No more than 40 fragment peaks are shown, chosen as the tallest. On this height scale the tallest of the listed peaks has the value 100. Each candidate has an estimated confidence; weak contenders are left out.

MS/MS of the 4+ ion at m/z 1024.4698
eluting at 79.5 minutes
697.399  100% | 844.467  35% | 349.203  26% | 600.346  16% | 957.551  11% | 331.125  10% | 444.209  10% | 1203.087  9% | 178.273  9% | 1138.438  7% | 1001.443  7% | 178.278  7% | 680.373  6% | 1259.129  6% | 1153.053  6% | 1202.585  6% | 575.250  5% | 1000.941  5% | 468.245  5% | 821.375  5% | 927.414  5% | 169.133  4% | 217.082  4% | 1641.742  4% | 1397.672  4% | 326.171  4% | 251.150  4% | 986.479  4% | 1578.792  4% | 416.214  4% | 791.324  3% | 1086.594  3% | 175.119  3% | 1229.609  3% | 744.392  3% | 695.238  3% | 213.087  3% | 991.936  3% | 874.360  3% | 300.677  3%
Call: SENLMDTTMDPPSSMN[Deamidated]DALREVVEDETELFPPNLTR (moderate) or SENLMDTTMDPPSSMNDALREVVEDETELFPPNLTR with an M+1 precursor (very low)
Deamidation and a 13C precursor both add about 1 Da.
Fragment assignments, taking the likeliest candidate: 175.119 y1; 213.087 int. DP; 217.082 b2; 300.677 y5++; 331.125 b3; 349.203 y6++; 416.214 a4; 444.209 b4; 575.250 b5; 600.346 y5; 680.373 y6-NH3; 697.399 y6; 791.324 b7; 844.467 y7; 874.360 b8-H2O; 957.551 y8; 986.479 y26+++; 1086.594 y9; 1138.438 b10; 1229.609 y21++

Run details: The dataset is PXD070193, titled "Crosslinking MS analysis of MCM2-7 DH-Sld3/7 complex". Source species: Saccharomyces cerevisiae. Crosslinking mass spectrometry was used to check the 3D organisation of the phosphorylated MCM2-7 double hexamer bound to Sld3-Sld7, especially the flexible Sld3/7 regions, in support of cryo-EM models. A single BS3-crosslinked preparation was digested and fractionated by size exclusion chromatography, and each fraction was analysed by LC-MS/MS, with some fractions injected twice. The sample: run type: fraction series; material: purified MCM2-7 double hexamer-Sld3/Sld7 protein complex; treatment: BS3 crosslinking; dose: 5 mM BS3; extract: tryptic peptides, size exclusion enriched crosslinked peptides; fraction: SEC fraction 5. The protease here was trypsin. Spectra from Orbitrap Fusion Lumos.